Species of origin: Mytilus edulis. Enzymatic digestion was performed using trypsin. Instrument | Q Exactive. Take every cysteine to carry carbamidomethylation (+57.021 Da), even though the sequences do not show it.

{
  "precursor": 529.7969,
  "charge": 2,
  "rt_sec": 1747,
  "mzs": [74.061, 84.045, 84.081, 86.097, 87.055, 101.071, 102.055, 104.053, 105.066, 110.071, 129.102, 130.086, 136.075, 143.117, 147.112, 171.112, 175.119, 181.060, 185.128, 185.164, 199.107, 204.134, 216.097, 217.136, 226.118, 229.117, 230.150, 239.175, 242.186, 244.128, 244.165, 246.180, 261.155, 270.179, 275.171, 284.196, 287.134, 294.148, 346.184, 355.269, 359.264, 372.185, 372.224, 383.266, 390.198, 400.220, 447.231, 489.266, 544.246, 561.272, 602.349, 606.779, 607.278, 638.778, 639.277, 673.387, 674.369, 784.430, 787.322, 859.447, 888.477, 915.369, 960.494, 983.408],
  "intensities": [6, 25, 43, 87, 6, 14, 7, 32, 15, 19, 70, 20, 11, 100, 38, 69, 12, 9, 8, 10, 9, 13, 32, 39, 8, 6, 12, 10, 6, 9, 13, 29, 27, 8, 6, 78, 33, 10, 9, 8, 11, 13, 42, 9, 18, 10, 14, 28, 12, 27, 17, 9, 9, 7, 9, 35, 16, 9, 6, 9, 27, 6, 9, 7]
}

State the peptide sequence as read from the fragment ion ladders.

The precursor, m/z 529.7969 with charge state 2+, has neutral mass 1057.579 Da.

y ions read from the C-terminal end; the starting point is water plus a proton (19.018):
y1 147.112: +128.094 = K
y2 261.155: +114.043 = N
y3 390.198: +129.043 = E
y4 489.266: +99.068 = V
y5 602.349: +113.083 = L/I
y6 673.387: +71.038 = A
y8 888.477: +215.090 = maybe N + T, or Q + S; order not shown
Gap between the last y ion and the whole peptide (MH+): 170.11 = maybe A + V, or G + L/I; order not shown

These steps get as far as [gap 170.11][gap 215.090]ALVENK, leaving the gaps open. Read L as L or I.

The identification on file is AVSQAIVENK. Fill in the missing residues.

170.11 Da is AV, whose residues add up to 170.106.
215.090 Da is SQ, whose residues add up to 215.091.
Calculated mass 1057.577 Da; observed 1057.579 Da.

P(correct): 0.99
Peak assignments: a2 at 143.117, Imm-L/I at 86.097, internal-AIV at 284.196, y1-H2O at 129.102, b2 at 171.112, Imm-K-NH3 at 84.081, y1 at 147.112, y6 at 673.387, internal-SQA at 287.134, y4 at 489.266, y8 at 888.477, y2 at 261.155, Imm-E-H2O at 84.045, y1-NH3 at 130.086, y3 at 390.198, y5 at 602.349, Imm-Q at 101.071, y3-H2O at 372.185, a3 at 230.150, internal-SQAI at 400.220, y2-NH3 at 244.128, Imm-E at 102.055, Imm-N at 87.055